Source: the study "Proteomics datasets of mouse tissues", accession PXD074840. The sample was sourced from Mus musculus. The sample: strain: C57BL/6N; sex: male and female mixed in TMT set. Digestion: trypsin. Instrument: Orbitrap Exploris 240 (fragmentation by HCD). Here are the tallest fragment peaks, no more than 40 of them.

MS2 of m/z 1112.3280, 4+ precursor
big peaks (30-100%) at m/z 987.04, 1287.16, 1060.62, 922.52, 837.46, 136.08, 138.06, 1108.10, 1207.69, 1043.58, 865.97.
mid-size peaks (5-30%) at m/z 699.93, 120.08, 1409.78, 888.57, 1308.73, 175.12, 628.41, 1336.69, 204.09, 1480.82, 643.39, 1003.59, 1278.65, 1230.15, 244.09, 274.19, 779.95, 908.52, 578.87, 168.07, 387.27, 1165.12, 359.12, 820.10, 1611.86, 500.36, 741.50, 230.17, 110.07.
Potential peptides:
1. (+229.16)-LVEEVK(+229.16)ELC(+57.02)DGLELENEDVYMATTFGDFIQLLVR | near certain, 99%
Chemical formula: C193[13C]8H319N43[15N]2O63S2
Precursor mass error: +0.8 ppm
Backbone bonds with an ion: 27 of 33
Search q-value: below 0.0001
Source protein: Cytosolic 10-formyltetrahydrofolate dehydrogenase (Aldh1l1, Q8R0Y6)
Residues: 360-393
Neutral mass: 4445.283 Da
Order not fixed by the main ion series: L1-K6, E17-D18
Annotated peaks:
m/z 175.12: y1
m/z 274.19: y2
m/z 387.27: y3
m/z 500.36: y4
m/z 628.41: y5
m/z 741.50: y6
m/z 888.57: y7
m/z 1003.59: y8
m/z 1060.62: y9
m/z 1207.69: y10
m/z 1308.73: y11
m/z 1409.78: y12
m/z 1480.82: y13
m/z 1611.86: y14
m/z 578.87: b6++
m/z 643.39: b7++
m/z 699.93: b8++
m/z 779.95: b9++
m/z 837.46: b10++
m/z 865.97: b11++
m/z 922.52: b12++
m/z 987.04: b13++
m/z 1043.58: b14++
m/z 1108.10: b15++
m/z 1165.12: b16++
m/z 1287.16: b18++
m/z 1336.69: b19++
m/z 1278.65: b18-NH3++
m/z 244.09: internal EN
m/z 359.12: internal NED
m/z 120.08: immonium F
m/z 136.08: immonium Y
m/z 230.17: tag ion